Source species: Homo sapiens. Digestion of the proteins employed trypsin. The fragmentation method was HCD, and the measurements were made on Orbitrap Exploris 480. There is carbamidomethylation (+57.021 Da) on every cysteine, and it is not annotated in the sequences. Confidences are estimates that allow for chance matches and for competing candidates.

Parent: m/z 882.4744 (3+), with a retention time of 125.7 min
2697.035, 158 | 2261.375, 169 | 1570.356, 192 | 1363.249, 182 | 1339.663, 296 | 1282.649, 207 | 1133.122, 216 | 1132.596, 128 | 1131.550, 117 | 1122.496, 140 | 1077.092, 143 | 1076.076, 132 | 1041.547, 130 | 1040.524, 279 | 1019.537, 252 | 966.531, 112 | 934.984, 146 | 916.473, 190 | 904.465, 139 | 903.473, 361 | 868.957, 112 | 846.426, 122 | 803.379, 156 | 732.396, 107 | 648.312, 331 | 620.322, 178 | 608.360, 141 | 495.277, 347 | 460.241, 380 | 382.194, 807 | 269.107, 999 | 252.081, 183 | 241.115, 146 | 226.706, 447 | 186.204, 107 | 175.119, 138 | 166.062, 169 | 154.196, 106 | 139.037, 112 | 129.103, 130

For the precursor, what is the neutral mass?
Taking the proton mass 1.00728 off the m/z and then multiplying by 3 gives 2644.401 Da.

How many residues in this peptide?
Length: 24 residues.

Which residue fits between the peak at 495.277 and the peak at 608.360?
The separation is 113.083, consistent with leucine or isoleucine (L/I) at residue mass 113.084.

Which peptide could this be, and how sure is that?
MHILLGLMGLQVGELHGNLSQTQR
Match confidence: secure
Other possibilities: n/a

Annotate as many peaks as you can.
| m/z | ion |
|---|---|
| 175.119 | y1 |
| 241.115 | a2 |
| 269.107 | b2 |
| 382.194 | b3 |
| 495.277 | b4 |
| 608.360 | b5 |
| 732.396 | y6 |
| 846.426 | y7 |
| 868.957 | y16^2+ |
| 903.473 | y8 |
| 966.531 | b9 |
| 1019.537 | y19^2+ |
| 1040.524 | y9 |
| 1076.076 | y20^2+ |
| 1132.596 | y21^2+ |
| 1282.649 | y11 |
| 1339.663 | y12 |

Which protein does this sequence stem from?
Probable ATP-dependent RNA helicase DDX27 (DDX27, Q96GQ7), residues 448 to 471.

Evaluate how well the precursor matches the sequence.
That is an error of +2.7 ppm, since the calculated m/z is 882.4720.

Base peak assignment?
It is b2 at m/z 269.107: the first 2 residues (MH), charge 1+.

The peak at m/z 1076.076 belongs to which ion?
m/z 1076.076 represents y20^2+, namely the last 20 residues (LGLMGLQVGELHGNLSQTQR), charge 2+.